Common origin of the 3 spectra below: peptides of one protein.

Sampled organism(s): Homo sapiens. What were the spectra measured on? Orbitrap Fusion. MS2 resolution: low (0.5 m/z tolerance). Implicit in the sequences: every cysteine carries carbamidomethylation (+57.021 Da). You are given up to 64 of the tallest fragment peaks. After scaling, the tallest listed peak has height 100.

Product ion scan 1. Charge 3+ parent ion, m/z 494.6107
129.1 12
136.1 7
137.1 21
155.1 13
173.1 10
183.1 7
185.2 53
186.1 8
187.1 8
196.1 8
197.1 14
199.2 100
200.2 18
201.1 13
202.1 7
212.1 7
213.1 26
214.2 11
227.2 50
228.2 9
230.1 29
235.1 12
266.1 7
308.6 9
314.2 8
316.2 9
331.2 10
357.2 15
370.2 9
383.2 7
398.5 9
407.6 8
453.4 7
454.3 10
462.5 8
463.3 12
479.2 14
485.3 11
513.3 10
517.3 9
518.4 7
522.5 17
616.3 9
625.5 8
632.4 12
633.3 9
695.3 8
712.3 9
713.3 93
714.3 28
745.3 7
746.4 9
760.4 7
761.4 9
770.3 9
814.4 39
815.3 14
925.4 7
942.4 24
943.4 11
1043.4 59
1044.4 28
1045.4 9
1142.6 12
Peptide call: ILIVTQTPHYMR[+10.0083] (confidence 99%)
Explained peaks:
y1 185.2
y2 316.2
y3 479.2
y4 616.3
y5 713.3
y5^2 357.2
y6 814.4
y6^2 407.6
y7 942.4
y8 1043.4
y9 1142.6
b2 227.2
y5-H2O 695.3
y7-NH3 925.4
y8-H2O^2 513.3
a2 199.2
y8^2 or b5-H2O 522.5
imm Y 136.1
y5 iso1 714.3
y6 iso1 815.3
y7 iso1 943.4
y8 iso1 1044.4

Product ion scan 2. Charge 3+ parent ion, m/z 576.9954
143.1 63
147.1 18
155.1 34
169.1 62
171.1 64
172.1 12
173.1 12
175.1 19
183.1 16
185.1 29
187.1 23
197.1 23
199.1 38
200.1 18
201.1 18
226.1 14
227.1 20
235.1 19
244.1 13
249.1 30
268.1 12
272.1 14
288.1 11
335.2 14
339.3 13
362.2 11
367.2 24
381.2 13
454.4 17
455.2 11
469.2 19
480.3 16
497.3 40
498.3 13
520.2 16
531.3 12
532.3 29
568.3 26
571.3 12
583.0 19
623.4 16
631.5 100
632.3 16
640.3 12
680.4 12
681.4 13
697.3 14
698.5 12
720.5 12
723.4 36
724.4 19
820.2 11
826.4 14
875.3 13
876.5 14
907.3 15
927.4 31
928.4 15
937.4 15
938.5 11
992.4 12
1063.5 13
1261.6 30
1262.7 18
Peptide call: AVTPVPTK[+8.0142]TEEVSNLK[+8.0142] (confidence 99%)
Explained peaks:
y1 155.1
y2 268.1
y4 469.2
y5 568.3
y6 697.3
y7 826.4
y8 927.4
y9 1063.5
y9^2 532.3
y10^2 583.0
y11 1261.6
y11^2 631.5
b2 171.1
b3 272.1
y13-H2O^2 720.5
a2 143.1
a3 244.1
y4^2 or b5^2 235.1
y8 iso1 928.4
y11 iso1 1262.7

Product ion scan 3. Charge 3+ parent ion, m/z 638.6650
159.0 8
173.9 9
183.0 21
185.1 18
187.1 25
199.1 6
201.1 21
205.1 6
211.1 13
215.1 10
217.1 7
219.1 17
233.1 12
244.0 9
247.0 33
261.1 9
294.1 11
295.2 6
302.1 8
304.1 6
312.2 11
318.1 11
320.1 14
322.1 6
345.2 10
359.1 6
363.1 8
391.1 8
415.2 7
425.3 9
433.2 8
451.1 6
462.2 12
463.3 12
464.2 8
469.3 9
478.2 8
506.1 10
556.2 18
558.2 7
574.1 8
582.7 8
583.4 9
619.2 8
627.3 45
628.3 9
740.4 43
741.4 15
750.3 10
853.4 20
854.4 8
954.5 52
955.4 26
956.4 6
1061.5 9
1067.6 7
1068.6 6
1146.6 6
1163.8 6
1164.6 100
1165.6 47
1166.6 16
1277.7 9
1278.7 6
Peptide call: MDADGFLPITLIASFHR[+10.0083] (confidence 99%)
Explained peaks:
y1 185.1
y2 322.1
y4 556.2
y5 627.3
y6 740.4
y7 853.4
y8 954.5
y8^2 478.2
y9 1067.6
y10 1164.6
y10^2 582.7
y11 1277.7
b2 247.0
b3 318.1
b4 433.2
b4^2 217.1
b7 750.3
b10 1061.5
y2-H2O 304.1
b6-H2O 619.2
a2 219.1
y3 or y8-NH3^2 469.3
y5 iso1 628.3
y7 iso1 854.4
y8 iso1 955.4
y10 iso1 1165.6
y11 iso1 1278.7

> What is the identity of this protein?
La-related protein 1 (LARP1, Q6PKG0).

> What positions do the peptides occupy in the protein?
MDADGFLPITLIASFHR (430-446), AVTPVPTKTEEVSNLK (524-539), ILIVTQTPHYMR (643-654).

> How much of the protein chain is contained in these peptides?
45 out of 1096 residues (4%).